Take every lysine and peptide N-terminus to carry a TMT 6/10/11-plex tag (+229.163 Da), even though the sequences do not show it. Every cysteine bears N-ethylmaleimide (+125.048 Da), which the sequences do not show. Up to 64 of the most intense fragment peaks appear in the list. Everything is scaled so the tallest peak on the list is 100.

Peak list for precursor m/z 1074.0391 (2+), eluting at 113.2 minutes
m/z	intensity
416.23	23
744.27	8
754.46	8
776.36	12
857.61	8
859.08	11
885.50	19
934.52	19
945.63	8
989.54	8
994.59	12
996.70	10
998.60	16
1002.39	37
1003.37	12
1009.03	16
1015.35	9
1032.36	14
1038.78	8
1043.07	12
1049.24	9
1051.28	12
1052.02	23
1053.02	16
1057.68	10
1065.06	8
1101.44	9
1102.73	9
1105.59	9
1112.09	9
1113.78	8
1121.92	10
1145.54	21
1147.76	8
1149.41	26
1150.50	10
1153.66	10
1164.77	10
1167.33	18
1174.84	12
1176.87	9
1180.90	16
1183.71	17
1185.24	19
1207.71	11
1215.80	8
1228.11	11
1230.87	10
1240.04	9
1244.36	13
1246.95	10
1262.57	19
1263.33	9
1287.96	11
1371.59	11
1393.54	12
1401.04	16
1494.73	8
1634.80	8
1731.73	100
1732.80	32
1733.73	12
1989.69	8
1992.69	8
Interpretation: WPQIMIFPEGTCTNR (99%)
Modified residues: only the fixed ones
Theoretical neutral mass: 2146.0543 Da
Precursor mass error: +4.4 ppm
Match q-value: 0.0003
Source protein: Lysophosphatidylcholine acyltransferase 1 (Lpcat1, Q3TFD2)
Location: 200-214
Species: Mus musculus
Peak identities: y6 at 776.36; y8 at 1002.39; y9 at 1149.41; y10 at 1262.57; y11 at 1393.54; y13 at 1634.80; y14 at 1731.73; b1 at 416.23; b4 at 754.46; b5 at 885.50; b6 at 998.60; b7 at 1145.54; b9 at 1371.59; parent-H2O 2+ at 1065.06; y8 isotope at 1003.37; y9 isotope at 1150.50; y14 isotope at 1732.80

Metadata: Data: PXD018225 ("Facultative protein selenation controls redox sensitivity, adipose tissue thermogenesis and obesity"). Species of origin: Mus musculus. The study developed a mass spectrometric method to detect selenium incorporated into proteins in place of sulfur, focusing on thermogenic adipose tissue in mice. It examined facultative selenocysteine incorporation at cysteine sites such as UCP1 C253 and the effect of dietary selenium supplementation. Digested with trypsin. Note that the data were acquired on LTQ Orbitrap Velos with CID fragmentation. Expect fragment mass errors of up to 0.5 m/z.